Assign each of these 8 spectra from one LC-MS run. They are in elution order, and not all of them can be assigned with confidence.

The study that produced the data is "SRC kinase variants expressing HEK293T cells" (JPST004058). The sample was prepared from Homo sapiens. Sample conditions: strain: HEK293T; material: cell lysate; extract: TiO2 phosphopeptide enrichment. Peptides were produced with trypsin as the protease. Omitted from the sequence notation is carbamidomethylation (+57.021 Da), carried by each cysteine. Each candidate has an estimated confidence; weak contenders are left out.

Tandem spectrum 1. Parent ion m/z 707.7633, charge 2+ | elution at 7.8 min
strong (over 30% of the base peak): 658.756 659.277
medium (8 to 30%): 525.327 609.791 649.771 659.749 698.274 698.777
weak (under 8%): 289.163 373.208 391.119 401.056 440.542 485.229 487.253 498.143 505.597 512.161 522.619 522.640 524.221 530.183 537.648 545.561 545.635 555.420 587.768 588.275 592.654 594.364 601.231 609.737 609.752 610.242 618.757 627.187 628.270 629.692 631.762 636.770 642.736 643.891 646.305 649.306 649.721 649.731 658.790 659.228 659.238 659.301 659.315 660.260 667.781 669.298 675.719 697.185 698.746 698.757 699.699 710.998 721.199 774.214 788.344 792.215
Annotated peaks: 525.327 -> y4, 792.215 -> b7-98, 698.757 -> precursor-18^2
Likeliest peptide: HDSS[Phospho]DTS[Phospho]PPRR
Assignment confidence: 0.25
Next best: HDS[Phospho]SDTS[Phospho]PPRR 0.25
The doubt is over which residue is modified.

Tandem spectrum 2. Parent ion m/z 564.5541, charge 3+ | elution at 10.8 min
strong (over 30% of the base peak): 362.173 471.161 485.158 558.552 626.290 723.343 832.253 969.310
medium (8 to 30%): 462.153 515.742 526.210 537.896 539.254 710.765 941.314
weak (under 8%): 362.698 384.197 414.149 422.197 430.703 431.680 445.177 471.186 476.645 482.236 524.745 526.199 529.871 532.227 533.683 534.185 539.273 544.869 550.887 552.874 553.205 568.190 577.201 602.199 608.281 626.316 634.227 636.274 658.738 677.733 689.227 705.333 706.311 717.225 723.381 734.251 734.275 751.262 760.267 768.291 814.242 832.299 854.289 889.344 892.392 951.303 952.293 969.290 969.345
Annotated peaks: 482.236 -> y4, 539.254 -> y5 +G, 626.290 -> y6 +S, 723.343 -> y7 +P, 362.173 -> y7^2, 430.703 -> y8^2 +H, 710.765 -> y12^2, 526.210 -> y13^3 +R, 717.225 -> b5, 832.253 -> b6 +D, 969.310 -> b7 +H, 485.158 -> b7^2, 533.683 -> b8^2 +P, 577.201 -> b9^2 +S, 634.227 -> b11^2 +GG, 677.733 -> b12^2 +S, 608.281 -> y6-18, 705.333 -> y7-18, 706.311 -> y7-17, 422.197 -> y8-17^2, 814.242 -> b6-18, 951.303 -> b7-18, 952.293 -> b7-17, 476.645 -> b7-17^2, 568.190 -> b9-18^2, 689.227 -> a5, 941.314 -> a7, 558.552 -> precursor-18^3, 602.199 -> int. RDY[Phospho]S, 534.185 -> b8^2 13C
Likeliest peptide: DRDY[Phospho]SDHPSGGSYR
Assignment confidence: 0.99
PTMs: phosphorylation on Y4
Elemental formula: C66H95N22O29P
Precursor error: +1.9 ppm

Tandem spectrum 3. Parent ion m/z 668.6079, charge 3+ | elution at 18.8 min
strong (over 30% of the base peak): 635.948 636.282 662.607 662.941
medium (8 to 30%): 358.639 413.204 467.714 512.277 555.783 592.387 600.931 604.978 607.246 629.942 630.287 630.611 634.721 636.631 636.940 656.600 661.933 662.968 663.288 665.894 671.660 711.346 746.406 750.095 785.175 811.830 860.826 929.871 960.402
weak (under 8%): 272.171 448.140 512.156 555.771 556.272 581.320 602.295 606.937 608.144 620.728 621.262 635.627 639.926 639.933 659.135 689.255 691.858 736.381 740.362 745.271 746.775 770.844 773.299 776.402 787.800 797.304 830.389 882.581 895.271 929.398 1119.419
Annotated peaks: 512.277 -> y4, 736.381 -> y6 +HS, 895.271 -> b7, 448.140 -> b7^2, 634.721 -> b10^2 +PFE, 746.775 -> b12^2 +HS, 860.826 -> b14^2 +VE, 711.346 -> y12-98^2, 797.304 -> b7-98, 787.800 -> b13-17^2, 811.830 -> b14-98^2, 635.948 -> precursor-98^3, 662.607 -> precursor-18^3, 662.941 -> precursor-17^3
Likeliest peptide: S[Phospho]PYGSRS[Phospho]PFEHSVEHK
Assignment confidence: 0.60
Next best: S[Phospho]PYGS[Phospho]RSPFEHSVEHK 0.15; S[Phospho]PY[Phospho]GSRSPFEHSVEHK 0.10
The doubt is over which residue is modified.
Protein: Chromodomain-helicase-DNA-binding protein 1 (CHD1, O14646)
Residues: 1683-1698

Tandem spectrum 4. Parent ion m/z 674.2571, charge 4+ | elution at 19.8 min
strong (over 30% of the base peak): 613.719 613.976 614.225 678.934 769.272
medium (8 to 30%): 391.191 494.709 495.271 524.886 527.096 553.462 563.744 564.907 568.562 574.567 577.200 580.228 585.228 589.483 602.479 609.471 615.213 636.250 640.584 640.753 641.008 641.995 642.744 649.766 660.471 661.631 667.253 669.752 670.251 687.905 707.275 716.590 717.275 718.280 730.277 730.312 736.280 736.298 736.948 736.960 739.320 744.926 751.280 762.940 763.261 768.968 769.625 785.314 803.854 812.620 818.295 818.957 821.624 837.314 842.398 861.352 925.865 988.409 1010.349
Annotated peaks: 391.191 -> y3 +SER, 988.409 -> y9, 494.709 -> y9^2, 739.320 -> y14^2, 861.352 -> y16^2 +DE, 574.567 -> y16^3, 925.865 -> y17^2 +E, 641.995 -> y23^4, 730.312 -> y14-18^2, 736.280 -> b14-98^2, 649.766 -> precursor-98^4, 669.752 -> precursor-18^4
Likeliest peptide: ELFGDDS[Phospho]EDEGASHHSGSDNHSER
Assignment confidence: 0.85
Next best: ELFGDDSEDEGAS[Phospho]HHSGSDNHSER 0.05
The doubt is over which residue is modified.
PTMs: phosphorylation on S7
Elemental formula: C103H149N34O50P
Precursor error: +3.5 ppm
Protein: RNA polymerase-associated protein LEO1 (LEO1, Q8WVC0)
Residues: 60-83

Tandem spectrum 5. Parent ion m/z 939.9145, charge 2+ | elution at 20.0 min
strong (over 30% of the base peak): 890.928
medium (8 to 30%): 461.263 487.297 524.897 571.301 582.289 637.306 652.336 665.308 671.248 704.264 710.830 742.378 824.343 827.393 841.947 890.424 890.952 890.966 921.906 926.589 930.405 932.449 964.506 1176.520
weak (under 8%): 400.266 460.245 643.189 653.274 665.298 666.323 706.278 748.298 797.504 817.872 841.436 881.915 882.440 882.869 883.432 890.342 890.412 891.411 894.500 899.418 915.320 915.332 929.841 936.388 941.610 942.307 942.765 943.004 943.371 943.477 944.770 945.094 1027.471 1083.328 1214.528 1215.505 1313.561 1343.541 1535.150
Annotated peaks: 460.245 -> y4, 1214.528 -> y11, 1343.541 -> y12 +E, 665.298 -> b5, 899.418 -> b7 +PH, 1027.471 -> b8 +Q, 882.440 -> y9-98, 817.872 -> b15-98^2, 637.306 -> a5, 890.928 -> precursor-98^2
Likeliest peptide: RVS[Phospho]LEPHQGPGT[Phospho]PESK
Assignment confidence: 0.75
Next best: RVS[Phospho]LEPHQGPGTPES[Phospho]K 0.15
The doubt is over which residue is modified.
Protein: Nuclear mitotic apparatus protein 1 (NUMA1, Q14980)
Residues: 1989-2004

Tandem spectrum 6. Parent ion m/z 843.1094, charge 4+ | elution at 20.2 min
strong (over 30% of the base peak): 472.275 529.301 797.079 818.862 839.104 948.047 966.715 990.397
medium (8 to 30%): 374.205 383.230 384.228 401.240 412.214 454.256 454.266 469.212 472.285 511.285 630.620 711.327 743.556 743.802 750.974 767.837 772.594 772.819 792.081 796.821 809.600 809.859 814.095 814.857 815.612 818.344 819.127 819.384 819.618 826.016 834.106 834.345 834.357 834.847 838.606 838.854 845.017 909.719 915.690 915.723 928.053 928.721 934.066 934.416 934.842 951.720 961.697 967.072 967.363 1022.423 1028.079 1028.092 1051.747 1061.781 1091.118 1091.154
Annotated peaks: 966.715 -> y25^3, 990.397 -> y26^3 +A, 1028.092 -> y27^3 +L, 1061.781 -> y28^3 +T, 818.344 -> y29^4 +S, 401.240 -> b4, 472.275 -> b5 +A, 529.301 -> b6 +G, 383.230 -> b4-18, 454.266 -> b5-18, 511.285 -> b6-18, 838.606 -> precursor-18^4, 838.854 -> precursor-17^4, 839.104 -> precursor-17^4 13C
Likeliest peptide: VSTLAGPSSDDENEEES[Phospho]KPEKEDEPQEDAK
Assignment confidence: 0.25
Next best: VSTLAGPSS[Phospho]DDENEEESKPEKEDEPQEDAK 0.20; VSTLAGPS[Phospho]SDDENEEESKPEKEDEPQEDAK 0.10
The doubt is over which residue is modified.

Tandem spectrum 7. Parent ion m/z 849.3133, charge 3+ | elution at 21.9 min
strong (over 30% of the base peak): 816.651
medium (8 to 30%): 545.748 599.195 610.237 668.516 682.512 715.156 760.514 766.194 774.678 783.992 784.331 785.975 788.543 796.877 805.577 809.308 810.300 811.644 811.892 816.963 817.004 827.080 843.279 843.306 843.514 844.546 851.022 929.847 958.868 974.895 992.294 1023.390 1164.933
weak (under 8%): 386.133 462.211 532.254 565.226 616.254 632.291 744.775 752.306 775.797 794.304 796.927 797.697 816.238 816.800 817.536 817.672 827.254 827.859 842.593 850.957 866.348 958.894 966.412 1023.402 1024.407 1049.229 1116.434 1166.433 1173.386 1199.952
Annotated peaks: 565.226 -> y9^2, 744.775 -> y12^2 +DDE, 958.868 -> y16^2, 1023.390 -> y17^2 +E, 816.238 -> b7, 1173.386 -> b10 +IED, 816.651 -> precursor-98^3, 843.306 -> precursor-18^3
Likeliest peptide: FS[Phospho]GEEGEIEDDES[Phospho]GTENREEK
Assignment confidence: 0.50
Next best: FS[Phospho]GEEGEIEDDESGT[Phospho]ENREEK 0.40
The doubt is over which residue is modified.
Protein: Thyroid hormone receptor-associated protein 3 (THRAP3, Q9Y2W1)
Residues: 927-947

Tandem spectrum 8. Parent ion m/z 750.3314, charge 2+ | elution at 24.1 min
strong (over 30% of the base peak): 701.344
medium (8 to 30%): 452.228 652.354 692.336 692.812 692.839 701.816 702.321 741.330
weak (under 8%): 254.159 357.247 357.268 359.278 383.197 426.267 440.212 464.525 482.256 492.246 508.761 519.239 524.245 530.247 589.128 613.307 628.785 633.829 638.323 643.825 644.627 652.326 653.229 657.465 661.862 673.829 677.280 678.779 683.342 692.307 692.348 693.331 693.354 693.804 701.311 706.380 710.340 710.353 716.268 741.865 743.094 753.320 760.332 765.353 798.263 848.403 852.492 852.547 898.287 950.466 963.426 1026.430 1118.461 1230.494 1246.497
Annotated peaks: 357.247 -> y3 +PIK, 524.245 -> y4 +S[Phospho], 950.466 -> y8, 1246.497 -> y10 +ES[Phospho], 254.159 -> b2 +RP, 383.197 -> b3 +E, 677.280 -> b11^2, 426.267 -> y4-98, 452.228 -> b4-98, 716.268 -> b6-18, 765.353 -> b7-98, 701.344 -> precursor-98^2, 741.330 -> precursor-18^2
Likeliest peptide: RPES[Phospho]PSEIS[Phospho]PIK
Assignment confidence: 0.98
PTMs: phosphorylation on S4 and phosphorylation on S9
Elemental formula: C58H100N16O26P2
Precursor error: +0.8 ppm
Protein: Wings apart-like protein homolog (WAPL, Q7Z5K2)
Residues: 218-229